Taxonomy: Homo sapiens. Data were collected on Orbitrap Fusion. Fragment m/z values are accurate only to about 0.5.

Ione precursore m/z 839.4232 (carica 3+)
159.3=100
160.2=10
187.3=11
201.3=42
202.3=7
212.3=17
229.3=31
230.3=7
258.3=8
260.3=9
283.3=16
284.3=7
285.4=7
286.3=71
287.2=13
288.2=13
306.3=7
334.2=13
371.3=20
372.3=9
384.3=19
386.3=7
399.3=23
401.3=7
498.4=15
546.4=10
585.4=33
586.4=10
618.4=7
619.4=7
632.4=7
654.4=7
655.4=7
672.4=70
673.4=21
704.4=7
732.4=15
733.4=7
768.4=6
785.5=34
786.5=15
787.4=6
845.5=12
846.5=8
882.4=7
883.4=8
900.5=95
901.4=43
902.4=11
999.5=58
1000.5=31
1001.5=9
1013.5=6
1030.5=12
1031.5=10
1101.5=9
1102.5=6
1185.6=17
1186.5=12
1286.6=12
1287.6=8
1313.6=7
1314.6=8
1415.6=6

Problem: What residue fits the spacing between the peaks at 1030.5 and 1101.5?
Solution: Spacing 71.0 -> alanine (A), residue mass 71.0.

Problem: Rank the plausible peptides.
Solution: DLGIFWLNAAETWVDISSNTAGK[+8.0142]
Chance of being right: 0.99

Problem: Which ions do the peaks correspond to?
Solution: 159.3 is W immonium, 201.3 is a2, 212.3 is y2, 229.3 is b2, 258.3 is a3, 283.3 is y3, 286.3 is b3, 371.3 is a4, 384.3 is y4, 399.3 is b4, 498.4 is y5, 546.4 is b5, 585.4 is y6, 586.4 is y6 13C, 654.4 is y7-H2O, 672.4 is y7, 673.4 is y7 13C, 704.4 is a6, 732.4 is b6, 733.4 is b6 13C, 768.4 is y8-NH3, 785.5 is y8, 786.5 is y8 13C, 845.5 is b7, 846.5 is b7 13C, 882.4 is y9-H2O, 883.4 is y9-NH3, 900.5 is y9, 901.4 is y9 13C, 999.5 is y10, 1000.5 is y10 13C, 1013.5 is b9-NH3, 1030.5 is b9, 1031.5 is b9 13C, 1101.5 is b10, 1102.5 is b10 13C, 1185.6 is y11, 1186.5 is y11 13C, 1286.6 is y12, 1287.6 is y12 13C, 1415.6 is y13